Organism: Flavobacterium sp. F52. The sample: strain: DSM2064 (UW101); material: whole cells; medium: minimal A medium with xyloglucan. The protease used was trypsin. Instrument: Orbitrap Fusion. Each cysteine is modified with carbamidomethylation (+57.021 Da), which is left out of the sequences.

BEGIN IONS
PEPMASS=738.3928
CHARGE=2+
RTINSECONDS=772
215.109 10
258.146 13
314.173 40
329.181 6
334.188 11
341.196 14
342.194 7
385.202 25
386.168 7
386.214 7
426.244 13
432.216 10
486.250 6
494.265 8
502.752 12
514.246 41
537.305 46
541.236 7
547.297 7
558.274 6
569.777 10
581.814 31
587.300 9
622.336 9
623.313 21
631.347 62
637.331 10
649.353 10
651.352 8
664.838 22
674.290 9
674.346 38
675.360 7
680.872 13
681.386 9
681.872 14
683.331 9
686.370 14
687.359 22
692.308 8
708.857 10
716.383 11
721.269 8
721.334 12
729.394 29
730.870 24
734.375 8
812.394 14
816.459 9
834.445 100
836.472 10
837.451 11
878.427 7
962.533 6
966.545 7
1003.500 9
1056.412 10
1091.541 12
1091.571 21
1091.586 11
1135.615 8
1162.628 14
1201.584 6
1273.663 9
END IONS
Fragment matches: 341.20 (y3); 537.31 (y5); 834.45 (y8); 962.53 (y9); 1091.59 (y10); 1162.63 (y11); 581.81 (y11^2); 631.35 (y12^2); 680.87 (y13^2); 314.17 (b3); 385.20 (b4); 514.25 (b5); 1135.62 (b11); 622.34 (y12-18^2); 729.39 (precursor-18^2); 258.15 (internal-EK); 329.18 (internal-AEK); 334.19 (internal-PVH)
Interpretation: DVVAEKPAEPVHGK, probability 99%
PTMs: none
Precursor error: -4.7 ppm
Matched intensity: 48%
Backbone bonds with an ion: 8 of 13
Order not shown by the fragments: P7-E9, P10-V11, H12-K14